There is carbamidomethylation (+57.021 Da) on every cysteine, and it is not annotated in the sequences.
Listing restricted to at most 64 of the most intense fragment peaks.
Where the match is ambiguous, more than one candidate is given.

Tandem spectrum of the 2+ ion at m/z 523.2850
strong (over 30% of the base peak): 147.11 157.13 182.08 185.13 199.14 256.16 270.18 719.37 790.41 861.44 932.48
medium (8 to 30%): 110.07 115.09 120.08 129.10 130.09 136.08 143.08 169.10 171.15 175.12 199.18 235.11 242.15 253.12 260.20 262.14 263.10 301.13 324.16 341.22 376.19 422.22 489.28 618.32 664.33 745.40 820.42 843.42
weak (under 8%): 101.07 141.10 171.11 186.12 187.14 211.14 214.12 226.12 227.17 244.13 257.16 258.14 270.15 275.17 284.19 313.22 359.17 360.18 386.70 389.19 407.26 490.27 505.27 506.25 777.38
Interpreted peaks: 185.13: b2 | 861.44: y8 | 157.13: a2 | 719.37: y6 | 790.41: y7 | 256.16: b3 | 932.48: y9 | 143.08: int. AA | 618.32: y5 | 489.28: y4 | 175.12: y1 | 115.09: int. AA-CO | 422.22: y8-H2O²⁺ | 843.42: y8-H2O | 214.12: int. AAA | 386.70: y7-H2O²⁺ | 244.13: int. AAT | 359.17: y3-NH3 | 226.12: int. AAT-H2O | 360.18: y6²⁺
Sequence: IAAATEINSR
Chance of being right: 0.99
Chemical formula: C43H76N14O16; Monoisotopic mass: 1044.5564 Da; Error: -0.9 ppm; Share of listed intensity explained: 49%; Bonds covered: 7 of 9; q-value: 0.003; Precursor neutral mass: 1044.555 Da; Cleavage: one end was not made by the enzyme; Residues the ladder does not order: I7-S9

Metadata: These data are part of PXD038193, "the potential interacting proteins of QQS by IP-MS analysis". The sample under study is from Arabidopsis thaliana. Conditions of this sample: material: anthers; time: flower stage 12-15; genotype: wild type; extract: anti-FLAG immunoprecipitation. Cleavage enzyme: trypsin. Setup: LTQ, HCD.